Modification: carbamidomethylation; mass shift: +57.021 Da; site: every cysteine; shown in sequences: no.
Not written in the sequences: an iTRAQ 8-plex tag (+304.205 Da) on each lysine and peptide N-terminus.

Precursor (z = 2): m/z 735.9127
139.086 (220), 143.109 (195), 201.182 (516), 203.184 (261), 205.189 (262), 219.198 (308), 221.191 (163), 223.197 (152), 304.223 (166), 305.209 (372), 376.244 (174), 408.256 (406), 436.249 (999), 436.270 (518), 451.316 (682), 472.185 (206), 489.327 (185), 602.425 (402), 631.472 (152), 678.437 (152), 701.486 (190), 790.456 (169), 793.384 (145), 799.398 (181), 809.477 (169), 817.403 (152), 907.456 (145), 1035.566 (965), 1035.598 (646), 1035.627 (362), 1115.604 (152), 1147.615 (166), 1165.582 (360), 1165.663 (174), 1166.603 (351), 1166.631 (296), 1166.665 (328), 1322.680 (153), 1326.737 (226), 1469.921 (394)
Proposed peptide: MPEMNIK
Estimated confidence: strong, 95%
PTMs: only the fixed ones | Elemental formula: C50[13C]14H111N15[15N]2O17S2 | Theoretical neutral mass: 1469.8196 Da | Share of listed intensity explained: 32% | Backbone bonds with an ion: 4 of 6 | Residues whose order the peaks leave open: P2-E3, N5-I6
Annotated peaks:
| m/z | ion |
|---|---|
| 451.316 | y1 |
| 678.437 | y3 |
| 809.477 | y4 |
| 1035.566 | y6 |
| 436.249 | b1 |
| 793.384 | b4 |
| 408.256 | a1 |
| 305.209 | whole tag |

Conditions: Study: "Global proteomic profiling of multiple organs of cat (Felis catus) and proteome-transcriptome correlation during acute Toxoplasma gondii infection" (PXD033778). Sample from Felis catus. Experimental condition: time: 7 days post-infection. The protease here was trypsin. Note that the instrument was TripleTOF 5600.